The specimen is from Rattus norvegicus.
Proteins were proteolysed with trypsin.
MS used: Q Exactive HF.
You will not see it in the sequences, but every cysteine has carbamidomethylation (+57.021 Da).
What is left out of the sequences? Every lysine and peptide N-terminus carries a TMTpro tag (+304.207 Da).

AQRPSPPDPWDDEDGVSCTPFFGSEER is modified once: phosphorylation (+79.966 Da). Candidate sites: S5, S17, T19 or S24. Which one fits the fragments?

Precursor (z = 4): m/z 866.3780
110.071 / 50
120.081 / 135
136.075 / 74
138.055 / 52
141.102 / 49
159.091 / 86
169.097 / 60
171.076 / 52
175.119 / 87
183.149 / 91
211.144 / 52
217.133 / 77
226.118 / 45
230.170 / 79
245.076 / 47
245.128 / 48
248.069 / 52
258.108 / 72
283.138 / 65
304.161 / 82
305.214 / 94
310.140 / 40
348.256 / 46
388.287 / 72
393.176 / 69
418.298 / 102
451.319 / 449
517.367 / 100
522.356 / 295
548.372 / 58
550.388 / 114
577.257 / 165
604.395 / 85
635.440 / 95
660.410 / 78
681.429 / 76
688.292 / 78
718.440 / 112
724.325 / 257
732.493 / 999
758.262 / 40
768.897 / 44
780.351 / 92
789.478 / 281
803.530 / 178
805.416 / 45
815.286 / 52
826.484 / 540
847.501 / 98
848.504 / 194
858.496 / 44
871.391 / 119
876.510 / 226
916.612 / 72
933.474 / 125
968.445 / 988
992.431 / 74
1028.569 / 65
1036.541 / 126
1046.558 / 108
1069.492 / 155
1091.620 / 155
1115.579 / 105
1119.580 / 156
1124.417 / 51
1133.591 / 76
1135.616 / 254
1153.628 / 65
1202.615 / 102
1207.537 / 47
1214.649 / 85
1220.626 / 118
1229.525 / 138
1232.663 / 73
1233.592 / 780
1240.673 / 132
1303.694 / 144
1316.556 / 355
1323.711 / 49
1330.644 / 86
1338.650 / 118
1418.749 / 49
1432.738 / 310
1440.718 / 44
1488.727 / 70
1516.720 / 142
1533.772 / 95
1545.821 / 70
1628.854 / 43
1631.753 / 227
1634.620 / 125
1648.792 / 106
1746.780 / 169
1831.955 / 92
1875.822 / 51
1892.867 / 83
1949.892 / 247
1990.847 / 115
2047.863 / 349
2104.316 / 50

S5 is the modified position, so the peptide reads AQRPS[Phospho]PPDPWDDEDGVSCTPFFGSEER. b8 at 1233.592, y11 at 1316.556 and b15 at 2047.863 will fit S5 but will not fit S17. Evidence: b8 at 1233.592, y11 at 1316.556 and b15 at 2047.863. Fits S5. Does not fit T19. Localization to S5 is in line with y8 at 968.445, b8 at 1233.592 and y11 at 1316.556; localization to S24 is not.

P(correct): 99%
Labelled peaks:
y1	175.119
y2	304.161
y5	577.257
y6	724.325
y7	871.391
y8	968.445
y9	1069.492
y10	1229.525
y11	1316.556
b3	660.410
b8	1233.592
b9	1330.644
b10	1516.720
b11	1631.753
b12	1746.780
b13	1875.822
b14	1990.847
b15	2047.863
b5-H3PO4	826.484
b8-H3PO4	1135.616
b9-H3PO4	1232.663
b10-H3PO4	1418.749
b11-H3PO4	1533.772
b12-H3PO4	1648.792
b14-H3PO4	1892.867
b15-H3PO4	1949.892
a1	348.256
a10	1488.727
int PF-CO	217.133
int DE	245.076
int PF	245.128
int SC	248.069
int PPD	310.140
int PWDDED	758.262
imm F	120.081
imm W	159.091
tag ion	305.214